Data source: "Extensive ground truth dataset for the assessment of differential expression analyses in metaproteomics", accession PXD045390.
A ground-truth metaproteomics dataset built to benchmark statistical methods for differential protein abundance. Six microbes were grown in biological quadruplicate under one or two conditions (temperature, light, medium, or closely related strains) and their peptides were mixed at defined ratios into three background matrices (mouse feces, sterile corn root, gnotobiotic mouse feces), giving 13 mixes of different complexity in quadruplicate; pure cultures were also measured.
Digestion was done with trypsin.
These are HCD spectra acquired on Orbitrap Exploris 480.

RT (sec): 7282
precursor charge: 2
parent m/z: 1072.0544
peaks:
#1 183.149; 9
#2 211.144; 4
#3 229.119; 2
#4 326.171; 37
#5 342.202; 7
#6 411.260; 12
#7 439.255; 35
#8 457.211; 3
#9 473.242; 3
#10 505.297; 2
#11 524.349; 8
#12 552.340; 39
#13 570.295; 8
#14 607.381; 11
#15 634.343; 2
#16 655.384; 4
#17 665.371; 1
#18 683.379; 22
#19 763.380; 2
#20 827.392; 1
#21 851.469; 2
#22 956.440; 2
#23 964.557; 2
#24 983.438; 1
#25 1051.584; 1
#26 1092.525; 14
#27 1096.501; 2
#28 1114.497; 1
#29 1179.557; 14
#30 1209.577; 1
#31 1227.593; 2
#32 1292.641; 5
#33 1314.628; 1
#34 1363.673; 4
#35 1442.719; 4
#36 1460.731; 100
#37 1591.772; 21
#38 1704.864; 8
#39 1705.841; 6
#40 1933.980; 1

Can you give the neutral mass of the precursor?
2142.094 Da [(m/z − 1.00728) × 2].

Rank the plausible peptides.
PIDILMPALSPTMEEGTLSK
Confidence: firm
Runners-up: none found

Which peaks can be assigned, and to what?
505.297 = y5, 634.343 = y6, 763.380 = y7, 1092.525 = y10, 1179.557 = y11, 1292.641 = y12, 1363.673 = y13, 1460.731 = y14, 1591.772 = y15, 1704.864 = y16, 211.144 = b2, 326.171 = b3, 439.255 = b4, 552.340 = b5, 683.379 = b6, 851.469 = b8, 964.557 = b9, 1051.584 = b10, 1442.719 = y14-18, 665.371 = b6-18, 183.149 = a2, 411.260 = a4, 524.349 = a5, 655.384 = a6, 229.119 = int. ID, 342.202 = int. IDI, 473.242 = int. DILM

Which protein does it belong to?
Pyruvate dehydrogenase E1 component subunit beta (pdhB, Q1MH33, Rhizobium johnstonii), residues 2 to 21; it is shared, with other genes numbering 13.

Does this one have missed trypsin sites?
None.